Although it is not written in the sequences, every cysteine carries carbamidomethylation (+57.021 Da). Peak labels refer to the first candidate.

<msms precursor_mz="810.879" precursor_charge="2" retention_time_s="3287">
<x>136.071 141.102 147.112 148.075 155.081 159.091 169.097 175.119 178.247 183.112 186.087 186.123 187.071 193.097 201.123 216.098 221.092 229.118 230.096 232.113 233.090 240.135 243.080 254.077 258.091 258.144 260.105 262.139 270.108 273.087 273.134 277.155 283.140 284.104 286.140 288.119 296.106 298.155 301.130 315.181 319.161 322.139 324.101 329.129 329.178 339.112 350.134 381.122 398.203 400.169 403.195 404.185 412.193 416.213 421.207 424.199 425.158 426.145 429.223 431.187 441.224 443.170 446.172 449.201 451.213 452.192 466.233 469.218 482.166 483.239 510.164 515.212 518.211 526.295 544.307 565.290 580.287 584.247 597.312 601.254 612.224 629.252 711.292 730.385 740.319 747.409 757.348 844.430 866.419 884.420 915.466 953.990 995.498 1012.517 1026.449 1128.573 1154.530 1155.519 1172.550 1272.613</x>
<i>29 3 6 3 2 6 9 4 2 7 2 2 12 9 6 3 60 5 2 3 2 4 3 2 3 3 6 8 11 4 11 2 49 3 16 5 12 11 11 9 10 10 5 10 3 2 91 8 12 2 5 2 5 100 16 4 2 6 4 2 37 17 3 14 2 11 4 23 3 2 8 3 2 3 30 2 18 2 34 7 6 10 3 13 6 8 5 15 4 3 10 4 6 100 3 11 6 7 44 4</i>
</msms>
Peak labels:
1012.517,y9
416.213,y4
350.134,b3
221.092,b2
283.140,PAN internal
1172.550,y10
597.312,PANWK internal
544.307,y5
469.218,PANW internal
443.170,CPAN internal
286.140,GEV internal
421.207,a4
844.430,y7
449.201,b4
730.385,y6
187.071,GE internal
398.203,y4-H2O
273.134,NW-CO internal
301.130,NW internal
270.108,PGD internal
915.466,y8
319.161,y3
329.129,CPA internal
322.139,a3
193.097,a2
315.181,WK internal
169.097,PA internal
262.139,y2
1155.519,y10-NH3
260.105,VC internal
201.123,EV-CO internal
995.498,y9-NH3
1154.530,y10-H2O
159.091,immonium W
147.112,y1
229.118,EV internal
429.223,NWK internal
258.091,CP internal
526.295,y5-H2O
446.172,GEVC internal
141.102,PA-CO internal
232.113,VC-CO internal
186.087,AN internal
155.081,PG internal
431.187,b4-H2O
230.096,CP-CO internal
Best hit: YGEVCPANWKPGDK
Reliability: near certain, 99%
Modifications: only the fixed ones; Chemical formula: C72H105N19O22S; Matched intensity: 73%; Bond coverage: 12 of 13; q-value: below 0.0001; Neutral mass: 1619.743 Da

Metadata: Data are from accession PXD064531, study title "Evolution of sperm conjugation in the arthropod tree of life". Sample conditions: organism: Cuerna striata; material: spermatostyles (pooled from several males); extract: SDS-PAGE gel slice, in-gel tryptic digest; fraction: gel slice 4. The peptides result from digestion with trypsin. MS used: Orbitrap Fusion Lumos.